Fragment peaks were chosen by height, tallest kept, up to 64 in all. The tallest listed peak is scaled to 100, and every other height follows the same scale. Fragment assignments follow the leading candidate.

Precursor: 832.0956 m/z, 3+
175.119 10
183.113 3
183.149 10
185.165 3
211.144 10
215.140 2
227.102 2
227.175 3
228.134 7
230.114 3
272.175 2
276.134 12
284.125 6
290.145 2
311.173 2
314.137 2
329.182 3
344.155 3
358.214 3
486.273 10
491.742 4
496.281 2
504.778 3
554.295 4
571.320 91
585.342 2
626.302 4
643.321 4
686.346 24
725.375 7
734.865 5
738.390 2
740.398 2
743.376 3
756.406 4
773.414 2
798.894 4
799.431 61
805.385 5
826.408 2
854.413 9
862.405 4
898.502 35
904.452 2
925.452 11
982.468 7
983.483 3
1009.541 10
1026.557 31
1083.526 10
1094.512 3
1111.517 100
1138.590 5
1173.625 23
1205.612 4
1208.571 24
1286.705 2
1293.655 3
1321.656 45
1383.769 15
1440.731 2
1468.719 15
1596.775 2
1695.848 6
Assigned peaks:
- y1, 175.119
- y2, 290.145
- y5, 571.320
- y6, 686.346
- y7, 799.431
- y8, 898.502
- y9, 1026.557
- y10, 1173.625
- y11, 1286.705
- y12, 1383.769
- b5, 626.302
- b6, 725.375
- b7, 854.413
- b8, 925.452
- b9, 982.468
- b9^2, 491.742
- b10, 1111.517
- b11, 1208.571
- b12, 1321.656
- b13, 1468.719
- b13^2, 734.865
- b14, 1596.775
- b14^2, 798.894
- b15, 1695.848
- y3-NH3, 344.155
- y5-NH3, 554.295
- y9-NH3, 1009.541
- y9-H2O^2, 504.778
- a10, 1083.526
- a12, 1293.655
- a13, 1440.731
- int PL-CO, 183.149
- int PL, 211.144
- int EP, 227.102
- int QV, 228.134
- int FQ, 276.134
- int PGE, 284.125
- int PLF, 358.214
- int PLFQ, 486.273
- int PLFQV, 585.342
Proposed sequence: RPGEWVEAGEPLFQVIDPLADR
Conf.: near certain
Modified residues: none
Monoisotopic mass: 2493.2652 Da
Precursor error: -0.1 ppm
Share of listed intensity explained: 90%
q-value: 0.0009
Stretches of unproven order: R1-W5, P18-A20

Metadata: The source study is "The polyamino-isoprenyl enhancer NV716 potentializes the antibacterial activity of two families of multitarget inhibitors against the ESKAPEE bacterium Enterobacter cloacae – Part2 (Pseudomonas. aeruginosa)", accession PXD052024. Species sampled: Pseudomonas aeruginosa BWHPSA046. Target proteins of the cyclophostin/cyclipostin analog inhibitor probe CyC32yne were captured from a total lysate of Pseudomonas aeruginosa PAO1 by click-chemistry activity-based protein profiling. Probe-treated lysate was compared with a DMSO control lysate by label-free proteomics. Recorded for this sample: strain: PAO1; material: total cell lysate; extract: streptavidin enrichment of desthiobiotin-clicked proteins. Proteins were subjected to digestion with trypsin. MS used: Q Exactive Plus. Charge deconvolution was applied to those fragments whose charge was readable.